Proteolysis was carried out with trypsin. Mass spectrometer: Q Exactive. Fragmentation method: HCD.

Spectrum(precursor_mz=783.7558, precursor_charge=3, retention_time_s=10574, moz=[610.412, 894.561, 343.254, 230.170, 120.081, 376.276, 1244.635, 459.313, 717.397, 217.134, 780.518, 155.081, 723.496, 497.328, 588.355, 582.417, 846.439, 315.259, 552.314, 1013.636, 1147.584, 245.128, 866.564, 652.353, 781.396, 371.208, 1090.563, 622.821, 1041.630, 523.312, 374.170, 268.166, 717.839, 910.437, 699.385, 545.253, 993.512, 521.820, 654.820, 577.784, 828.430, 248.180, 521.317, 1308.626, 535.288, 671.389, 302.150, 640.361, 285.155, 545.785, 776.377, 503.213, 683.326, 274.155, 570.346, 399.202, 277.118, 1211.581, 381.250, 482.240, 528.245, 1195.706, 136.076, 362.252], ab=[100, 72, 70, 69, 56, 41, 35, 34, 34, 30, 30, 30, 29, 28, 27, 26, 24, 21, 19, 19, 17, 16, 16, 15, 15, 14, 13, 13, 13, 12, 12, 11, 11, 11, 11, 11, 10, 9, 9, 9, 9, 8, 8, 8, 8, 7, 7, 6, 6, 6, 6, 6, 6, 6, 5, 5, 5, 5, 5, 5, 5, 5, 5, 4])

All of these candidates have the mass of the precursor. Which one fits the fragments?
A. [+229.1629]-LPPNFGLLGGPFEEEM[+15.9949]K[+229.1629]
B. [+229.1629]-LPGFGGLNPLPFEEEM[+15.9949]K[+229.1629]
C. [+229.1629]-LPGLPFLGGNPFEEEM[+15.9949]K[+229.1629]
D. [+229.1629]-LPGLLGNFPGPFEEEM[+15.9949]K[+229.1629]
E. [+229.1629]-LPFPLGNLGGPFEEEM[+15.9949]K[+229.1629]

Answer: D
Compare the matched b and y ions: 9 for A, 9 for B, 10 for C, 17 for D and 9 for E.

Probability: 99%
Labelled peaks: imm. F at 120.081; internal PG at 155.081; internal FP-CO at 217.134; tag ion at 230.170; internal FP at 245.128; internal PGL at 268.166; internal FE at 277.118; internal LGN at 285.155; internal FPG at 302.150; a1 at 315.259; b1 at 343.254; internal PFE at 374.170; y1 at 376.276; internal PGLL at 381.250; internal FPGP at 399.202; y2-CH4SO at 459.313; b3 at 497.328; internal PFEE at 503.213; y2 at 523.312; internal PGPFE at 528.245; y7-CH4SO++ at 545.785; internal PGLLGN at 552.314; y7++ at 577.784; a4 at 582.417; y3-CH4SO at 588.355; b4 at 610.412; y9-CH4SO++ at 622.821; y3 at 652.353; y9++ at 654.820; y4-CH4SO at 717.397; b5 at 723.496; y11-H2O++ at 776.377; b6 at 780.518; y4 at 781.396; y5-CH4SO at 846.439; a7 at 866.564; b7 at 894.561; y5 at 910.437; y6-CH4SO at 993.512; a8 at 1013.636; b8 at 1041.630; y7-CH4SO at 1090.563; y8-CH4SO at 1147.584; b10 at 1195.706; y8 at 1211.581; y9-CH4SO at 1244.635; y9 at 1308.626